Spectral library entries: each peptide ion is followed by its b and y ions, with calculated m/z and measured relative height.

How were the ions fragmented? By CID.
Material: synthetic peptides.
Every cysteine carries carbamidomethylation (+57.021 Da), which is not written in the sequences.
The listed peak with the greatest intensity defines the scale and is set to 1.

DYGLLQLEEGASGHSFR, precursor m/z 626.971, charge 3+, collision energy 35
205.1133:0.01 (y3++)
273.6428:0.01 (y4++)
279.0975:0.08 (b2)
302.1535:0.01 (y5++)
322.1874:0.01 (y2)
336.1190:0.13 (b3)
345.6695:0.01 (y6++)
381.1881:0.01 (y7++)
409.2194:0.01 (y3)
409.6988:0.01 (y8++)
449.2031:0.10 (b4)
474.2201:0.02 (y9++)
538.7414:0.05 (y10++)
546.2783:0.01 (y4)
562.2871:0.07 (b5)
595.2834:0.11 (y11++)
603.2997:0.01 (y5)
659.3127:0.28 (y12++)
690.3318:0.02 (y6)
690.3457:0.02 (b6)
715.8548:0.79 (y13++)
735.8466:0.01 (b14++)
761.3689:0.01 (y7)
772.3968:0.10 (y14++)
800.9075:1.00 (y15++)
803.4298:0.03 (b7)
818.3904:0.01 (y8)
852.8969:0.01 (b16++)
932.4724:0.01 (b8)
947.4330:0.01 (y9)
1061.5150:0.01 (b9)
1076.4756:0.01 (y10)
1118.5364:0.01 (b10)
1189.5596:0.01 (y11)
1189.5735:0.01 (b11)
1276.6056:0.01 (b12)

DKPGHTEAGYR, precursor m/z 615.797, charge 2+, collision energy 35
244.1292:0.03 (b2)
341.1819:0.01 (b3)
383.1799:0.01 (b7++)
395.2037:0.03 (y3)
398.2034:0.01 (b4)
417.1987:0.09 (y7++)
445.7094:0.02 (y8++)
466.2408:0.09 (y4)
494.2358:1.00 (y9++)
535.2623:0.05 (b5)
558.2833:0.69 (y10++)
595.2834:0.05 (y5)
636.3100:0.01 (b6)
696.3311:0.12 (y6)
765.3526:0.02 (b7)
833.3900:0.05 (y7)
836.3897:0.01 (b8)
890.4115:0.08 (y8)
893.4112:0.01 (b9)
987.4643:0.60 (y9)
1056.4745:0.02 (b10)

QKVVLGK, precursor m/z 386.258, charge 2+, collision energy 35
147.1128:0.52 (y1)
204.1343:0.01 (y2)
208.6470:0.01 (y4++)
228.1525:0.01 (b4++)
257.1608:0.01 (b2)
258.1812:0.01 (y5++)
313.2052:0.02 (b6++)
317.2183:0.01 (y3)
322.2287:0.02 (y6++)
416.2867:0.14 (y4)
455.2976:0.01 (b4)
515.3552:0.01 (y5)
568.3817:0.01 (b5)
625.4032:1.00 (b6)
643.4501:0.11 (y6)

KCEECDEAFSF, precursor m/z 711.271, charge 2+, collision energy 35
253.1183:0.33 (y2)
289.1329:0.01 (b2)
354.1280:0.01 (b5++)
400.1867:0.11 (y3)
411.6415:0.01 (b6++)
418.1755:0.03 (b3)
471.2238:0.04 (y4)
476.1628:0.01 (b7++)
511.6813:0.02 (b8++)
547.2181:0.08 (b4)
585.2155:0.22 (b9++)
600.2664:0.04 (y5)
628.7316:0.88 (b10++)
707.2487:0.01 (b5)
715.2933:0.01 (y6)
822.2757:0.07 (b6)
875.3240:0.05 (y7)
951.3182:0.21 (b7)
1004.3666:0.05 (y8)
1022.3553:0.43 (b8)
1133.4092:0.01 (y9)
1169.4238:1.00 (b9)
1256.4558:0.09 (b10)
1293.4398:0.01 (y10)

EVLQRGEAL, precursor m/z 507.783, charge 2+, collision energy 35
203.1390:0.78 (y2)
229.1183:0.22 (b2)
332.1816:0.03 (y3)
337.1850:0.04 (y6++)
342.1954:0.10 (b6++)
342.2024:0.10 (b3)
389.2031:0.17 (y4)
393.7271:0.67 (y7++)
406.7167:0.04 (b7++)
442.2352:1.00 (b8++)
443.2613:0.30 (y8++)
470.2609:0.04 (b4)
545.3042:0.54 (y5)
626.3621:0.16 (b5)
673.3628:0.55 (y6)
683.3835:0.05 (b6)
786.4468:0.63 (y7)
812.4261:0.54 (b7)
883.4632:0.22 (b8)
885.5153:0.01 (y8)

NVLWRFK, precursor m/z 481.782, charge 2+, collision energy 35
147.1128:0.01 (y1)
214.1186:0.20 (b2)
294.1812:0.02 (y2)
318.6844:0.01 (y4++)
327.2027:0.14 (b3)
335.1952:0.01 (b5++)
375.2265:0.27 (y5++)
408.7294:0.01 (b6++)
424.7607:0.12 (y6++)
450.2823:0.09 (y3)
513.2820:0.01 (b4)
636.3616:0.51 (y4)
669.3831:0.04 (b5)
749.4457:1.00 (y5)
816.4515:0.05 (b6)
848.5141:0.01 (y6)